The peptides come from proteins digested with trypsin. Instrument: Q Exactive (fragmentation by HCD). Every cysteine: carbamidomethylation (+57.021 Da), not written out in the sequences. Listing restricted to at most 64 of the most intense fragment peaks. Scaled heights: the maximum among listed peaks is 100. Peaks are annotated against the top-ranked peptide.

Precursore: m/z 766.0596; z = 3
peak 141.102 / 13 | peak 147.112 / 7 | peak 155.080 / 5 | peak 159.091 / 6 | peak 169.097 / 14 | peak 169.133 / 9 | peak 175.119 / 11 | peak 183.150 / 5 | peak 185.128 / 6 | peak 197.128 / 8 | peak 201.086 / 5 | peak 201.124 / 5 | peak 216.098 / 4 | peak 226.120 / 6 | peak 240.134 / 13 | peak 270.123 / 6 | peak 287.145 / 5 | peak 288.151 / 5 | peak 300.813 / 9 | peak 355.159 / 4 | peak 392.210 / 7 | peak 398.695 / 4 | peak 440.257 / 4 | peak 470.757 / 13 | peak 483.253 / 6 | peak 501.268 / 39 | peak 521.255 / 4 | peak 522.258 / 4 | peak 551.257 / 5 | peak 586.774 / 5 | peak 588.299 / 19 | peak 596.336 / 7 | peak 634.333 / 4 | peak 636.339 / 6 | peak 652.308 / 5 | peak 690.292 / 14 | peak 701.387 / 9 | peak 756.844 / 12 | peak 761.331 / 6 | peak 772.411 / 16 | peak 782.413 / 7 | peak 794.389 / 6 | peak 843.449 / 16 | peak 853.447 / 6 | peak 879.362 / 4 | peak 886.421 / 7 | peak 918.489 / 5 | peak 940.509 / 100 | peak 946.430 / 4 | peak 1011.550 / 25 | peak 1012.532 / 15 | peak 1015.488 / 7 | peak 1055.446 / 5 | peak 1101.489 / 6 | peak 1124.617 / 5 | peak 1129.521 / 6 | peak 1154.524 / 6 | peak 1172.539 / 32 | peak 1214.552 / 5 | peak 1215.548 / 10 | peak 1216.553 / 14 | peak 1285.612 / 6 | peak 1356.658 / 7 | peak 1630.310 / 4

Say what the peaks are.
y1 = 147.112, y4 = 501.268, y5 = 588.299, y6 = 701.387, y7 = 772.411, y8 = 843.449, y9 = 940.509, y9^2+ = 470.757, y10 = 1011.550, y11 = 1124.617, b6 = 690.292, b8 = 886.421, b11 = 1101.489, b11^2+ = 551.257, b12 = 1172.539, b12^2+ = 586.774, b13 = 1285.612, b14 = 1356.658, y4-18 = 483.253, b12-18 = 1154.524, AP-28 internal = 141.102, AP internal = 169.097, PV-28 internal = 169.133, AI internal = 185.128, PV internal = 197.128, LS internal = 201.124, SGA internal = 216.098, PQ internal = 226.120, APA internal = 240.134, PQE internal = 355.159

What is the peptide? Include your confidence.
{"TDKTDEPVSGAAIAPAALSPQEK": "99%"}

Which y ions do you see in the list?
y1, y4, y5, y6, y7, y8, y9, y10 and y11.